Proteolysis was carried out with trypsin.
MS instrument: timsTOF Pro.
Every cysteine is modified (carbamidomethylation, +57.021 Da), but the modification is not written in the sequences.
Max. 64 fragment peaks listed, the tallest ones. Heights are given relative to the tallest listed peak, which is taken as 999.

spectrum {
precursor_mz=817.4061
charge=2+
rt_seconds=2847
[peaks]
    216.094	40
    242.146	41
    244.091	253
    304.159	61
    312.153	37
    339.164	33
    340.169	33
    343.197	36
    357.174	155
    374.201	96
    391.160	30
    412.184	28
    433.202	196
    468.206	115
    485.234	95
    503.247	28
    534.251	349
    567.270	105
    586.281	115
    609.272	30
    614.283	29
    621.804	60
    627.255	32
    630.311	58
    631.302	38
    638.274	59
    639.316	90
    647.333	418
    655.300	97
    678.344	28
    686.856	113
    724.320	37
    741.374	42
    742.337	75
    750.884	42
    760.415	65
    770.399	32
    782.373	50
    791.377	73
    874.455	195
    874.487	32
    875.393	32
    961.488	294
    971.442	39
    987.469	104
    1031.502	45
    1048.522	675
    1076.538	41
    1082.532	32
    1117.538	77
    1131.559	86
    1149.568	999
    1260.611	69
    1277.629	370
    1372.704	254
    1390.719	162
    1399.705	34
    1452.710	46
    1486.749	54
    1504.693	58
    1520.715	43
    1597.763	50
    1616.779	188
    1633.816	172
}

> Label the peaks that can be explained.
[(304.159, "y2 +ER"), (433.202, "y3 +E"), (534.251, "y4 +T"), (647.333, "y5 +L"), (760.415, "y6 +I"), (874.455, "y7 +N"), (961.488, "y8 +S"), (1048.522, "y9 +S"), (1149.568, "y10 +T"), (1277.629, "y11 +Q"), (639.316, "y11++"), (1390.719, "y12 +L"), (244.091, "b2 +DQ"), (357.174, "b3 +L"), (485.234, "b4 +Q"), (586.281, "b5 +T"), (987.469, "b9"), (630.311, "y5-NH3"), (1031.502, "y9-NH3"), (1131.559, "y10-H2O"), (1260.611, "y11-NH3"), (1372.704, "y12-H2O"), (686.856, "y12-H2O++"), (750.884, "y13-H2O++"), (339.164, "b3-H2O"), (468.206, "b4-NH3"), (655.300, "b6-H2O"), (742.337, "b7-H2O"), (1082.532, "b10-H2O"), (216.094, "a2"), (242.146, "internal-QL"), (343.197, "internal-LQT")]

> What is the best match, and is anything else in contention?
{"DQLQTSSNILTEER": "99%"}

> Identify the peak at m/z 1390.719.
The peak at m/z 1390.719 belongs to y12, i.e. the last 12 residues (LQTSSNILTEER), charge 1+.

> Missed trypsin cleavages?
Zero missed sites.

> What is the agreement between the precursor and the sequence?
Error +1.3 ppm vs. calculated m/z 817.4050.

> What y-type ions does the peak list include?
y2, y3, y4, y5, y6, y7, y8, y9, y10, y11 and y12.